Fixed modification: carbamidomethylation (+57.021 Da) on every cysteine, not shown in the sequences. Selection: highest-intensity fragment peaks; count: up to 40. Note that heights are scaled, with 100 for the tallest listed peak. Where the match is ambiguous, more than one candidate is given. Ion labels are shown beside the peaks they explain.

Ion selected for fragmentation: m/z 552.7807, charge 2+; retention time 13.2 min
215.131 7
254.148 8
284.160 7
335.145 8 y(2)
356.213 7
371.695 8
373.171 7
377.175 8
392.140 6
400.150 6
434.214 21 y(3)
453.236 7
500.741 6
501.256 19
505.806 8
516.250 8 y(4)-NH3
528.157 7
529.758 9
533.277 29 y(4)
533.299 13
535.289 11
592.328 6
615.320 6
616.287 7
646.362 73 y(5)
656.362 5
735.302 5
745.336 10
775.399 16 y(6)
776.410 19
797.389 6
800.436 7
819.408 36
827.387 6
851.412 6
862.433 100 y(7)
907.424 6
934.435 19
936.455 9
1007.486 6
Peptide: EISEIVVCR
Reliability: 99%
Not ruled out: nothing close
Elemental formula: C46H81N13O16S | Calculated monoisotopic mass: 1103.5645 Da | Error: -16.0 ppm | Cleavages seen: 6 of 8 | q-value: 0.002 | Protein match: Zona pellucida sperm-binding protein 2 (Zp2, P20239) | Species: Mus musculus | Precursor neutral mass: 1103.547 Da | Order taken from the database: E1-I2, C8-R9

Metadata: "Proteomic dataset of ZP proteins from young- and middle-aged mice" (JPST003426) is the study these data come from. The sample derives from Mus musculus. Conditions of this sample: material: zona pellucida from MII oocytes. Peptides were produced with trypsin as the protease.